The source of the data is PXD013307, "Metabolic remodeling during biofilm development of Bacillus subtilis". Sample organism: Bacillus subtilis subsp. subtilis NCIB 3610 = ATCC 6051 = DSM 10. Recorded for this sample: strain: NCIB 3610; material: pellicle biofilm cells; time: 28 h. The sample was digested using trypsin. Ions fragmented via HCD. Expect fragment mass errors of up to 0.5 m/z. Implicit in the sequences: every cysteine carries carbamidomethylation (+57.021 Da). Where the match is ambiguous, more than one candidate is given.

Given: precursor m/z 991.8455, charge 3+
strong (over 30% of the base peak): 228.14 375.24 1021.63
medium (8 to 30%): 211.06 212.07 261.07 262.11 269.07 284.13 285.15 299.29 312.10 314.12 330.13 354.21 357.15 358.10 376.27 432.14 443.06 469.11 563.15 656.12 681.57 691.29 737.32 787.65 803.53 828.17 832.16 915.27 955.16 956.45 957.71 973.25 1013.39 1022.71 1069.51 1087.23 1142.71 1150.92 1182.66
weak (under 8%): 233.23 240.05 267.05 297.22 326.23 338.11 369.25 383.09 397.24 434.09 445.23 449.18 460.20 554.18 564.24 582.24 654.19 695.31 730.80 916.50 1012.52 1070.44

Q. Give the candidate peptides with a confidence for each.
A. INFIGQQMPNGSLLMFLIQHQNHHR - almost certain, 99%

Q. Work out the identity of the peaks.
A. b2-NH3 211.06 | b2 228.14 | y2 312.10 | b3-H2O 357.15 | b3 375.24 | b3 M+1 376.27 | y3 449.18 | y4 or y13+++ 563.15 | y17+++ 681.57 | y5 691.29 | y11++ 730.80 | y12++ 787.65 | y7 956.45 | y16++ 973.25 | y17++ 1021.63 | y8 1069.51 | y8 M+1 1070.44 | y18++ 1087.23 | y19++ 1150.92 | y9 1182.66